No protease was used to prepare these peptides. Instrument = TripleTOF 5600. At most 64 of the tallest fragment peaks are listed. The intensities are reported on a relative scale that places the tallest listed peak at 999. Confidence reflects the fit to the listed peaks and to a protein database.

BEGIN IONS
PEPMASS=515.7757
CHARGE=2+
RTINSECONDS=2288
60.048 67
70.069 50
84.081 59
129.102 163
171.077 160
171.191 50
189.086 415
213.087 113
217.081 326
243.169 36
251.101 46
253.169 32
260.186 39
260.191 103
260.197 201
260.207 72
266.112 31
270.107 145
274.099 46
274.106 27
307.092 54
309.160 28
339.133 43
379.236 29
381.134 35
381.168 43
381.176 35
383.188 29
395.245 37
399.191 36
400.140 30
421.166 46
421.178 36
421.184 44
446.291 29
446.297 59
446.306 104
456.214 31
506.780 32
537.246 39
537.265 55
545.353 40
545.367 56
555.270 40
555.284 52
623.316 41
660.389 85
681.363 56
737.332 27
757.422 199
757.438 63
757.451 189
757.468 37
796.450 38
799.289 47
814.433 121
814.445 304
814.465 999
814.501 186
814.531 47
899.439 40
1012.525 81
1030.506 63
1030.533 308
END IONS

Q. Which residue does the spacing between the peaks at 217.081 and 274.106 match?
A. The separation is 57.025, consistent with glycine (G) at residue mass 57.021.

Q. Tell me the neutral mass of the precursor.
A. From (m/z − 1.00728) × 2 we get 1029.537 Da.

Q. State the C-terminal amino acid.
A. Leucine or isoleucine, i.e. L/I.

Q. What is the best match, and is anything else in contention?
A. SEGPDVSVKI
Posterior probability: 99%
Other possibilities: -

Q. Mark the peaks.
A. imm. K-NH3 = 84.081 | a2 = 189.086 | internal PD = 213.087 | b2 = 217.081 | y2-NH3 = 243.169 | y2 = 260.197 | internal GPD = 270.107 | b3 = 274.106 | y4 = 446.297 | y5 = 545.367 | y6 = 660.389 | y7 = 757.451 | y8-H2O = 796.450 | y8 = 814.465 | b9 = 899.439

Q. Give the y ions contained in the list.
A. y2, y4, y5, y6, y7 and y8.